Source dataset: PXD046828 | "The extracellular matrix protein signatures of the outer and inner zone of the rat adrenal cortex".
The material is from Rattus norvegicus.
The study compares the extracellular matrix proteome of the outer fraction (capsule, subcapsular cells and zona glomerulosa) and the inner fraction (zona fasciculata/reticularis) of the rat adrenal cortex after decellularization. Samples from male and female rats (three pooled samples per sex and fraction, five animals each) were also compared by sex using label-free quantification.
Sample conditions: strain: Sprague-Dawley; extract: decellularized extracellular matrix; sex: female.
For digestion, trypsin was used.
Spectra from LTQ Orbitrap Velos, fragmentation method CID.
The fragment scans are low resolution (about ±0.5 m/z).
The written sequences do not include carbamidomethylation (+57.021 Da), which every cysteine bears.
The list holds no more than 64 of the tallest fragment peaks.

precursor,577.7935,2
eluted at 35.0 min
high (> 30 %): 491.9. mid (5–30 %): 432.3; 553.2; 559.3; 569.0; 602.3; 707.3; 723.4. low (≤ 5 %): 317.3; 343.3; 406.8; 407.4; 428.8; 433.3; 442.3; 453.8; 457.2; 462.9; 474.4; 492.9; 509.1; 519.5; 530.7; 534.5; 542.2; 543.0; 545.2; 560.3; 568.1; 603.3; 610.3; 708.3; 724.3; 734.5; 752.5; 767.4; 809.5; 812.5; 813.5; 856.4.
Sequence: GDP[+15.9949]GPLGLP[+15.9949]GSR - 40%
Neutral mass: 1153.572 Da
Peak assignments:
491.9: y10++
432.3: y4+
723.4: b8+
569.0: p-H2O++
602.3: y6+
553.2: b6+
724.3: b8+ 13C
433.3: y4+ 13C
812.5: y8+
603.3: y6+ 13C
813.5: y8+ 13C